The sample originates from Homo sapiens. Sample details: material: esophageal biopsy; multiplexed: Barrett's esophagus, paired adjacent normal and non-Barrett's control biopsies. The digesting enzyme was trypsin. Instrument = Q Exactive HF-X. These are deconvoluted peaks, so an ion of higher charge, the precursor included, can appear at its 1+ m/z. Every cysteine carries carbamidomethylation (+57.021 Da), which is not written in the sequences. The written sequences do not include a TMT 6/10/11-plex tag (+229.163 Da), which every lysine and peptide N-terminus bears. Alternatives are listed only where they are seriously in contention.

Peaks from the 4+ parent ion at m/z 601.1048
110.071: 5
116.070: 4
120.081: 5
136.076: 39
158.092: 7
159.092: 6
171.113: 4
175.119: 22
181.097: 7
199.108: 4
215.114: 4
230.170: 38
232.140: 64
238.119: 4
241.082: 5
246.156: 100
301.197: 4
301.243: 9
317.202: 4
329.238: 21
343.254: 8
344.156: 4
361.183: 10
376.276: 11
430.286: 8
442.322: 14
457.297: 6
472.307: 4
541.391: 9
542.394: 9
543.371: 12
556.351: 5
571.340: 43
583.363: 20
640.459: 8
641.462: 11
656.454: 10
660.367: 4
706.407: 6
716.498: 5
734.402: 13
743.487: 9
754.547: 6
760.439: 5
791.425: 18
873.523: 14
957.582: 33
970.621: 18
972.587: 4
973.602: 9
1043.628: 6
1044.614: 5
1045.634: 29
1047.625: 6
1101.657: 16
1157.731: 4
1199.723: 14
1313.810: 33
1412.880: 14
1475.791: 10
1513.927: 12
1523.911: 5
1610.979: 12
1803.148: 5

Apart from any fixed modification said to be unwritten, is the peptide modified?
None to report.

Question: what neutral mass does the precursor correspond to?
Take the m/z, subtract 1.00728, multiply what remains by 4, and you get 2400.390 Da.

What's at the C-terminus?
Arginine, i.e. R.

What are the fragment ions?
| m/z | ion |
|---|---|
| 136.076 | Y immonium |
| 158.092 | y1-NH3 |
| 175.119 | y1 |
| 230.170 | cleaved tag |
| 343.254 | b1 |
| 457.297 | b3 |
| 571.340 | b4 |
| 706.407 | a5 |
| 716.498 | y4 |
| 734.402 | b5 |
| 791.425 | b6 |
| 973.602 | y6 |
| 1101.657 | y7 |
| 1313.810 | y9 |
| 1412.880 | y10 |
| 1513.927 | y11 |
| 1610.979 | y12 |

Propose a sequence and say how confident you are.
LGGNYGPTVLVQQEALKR (almost certain, 99%)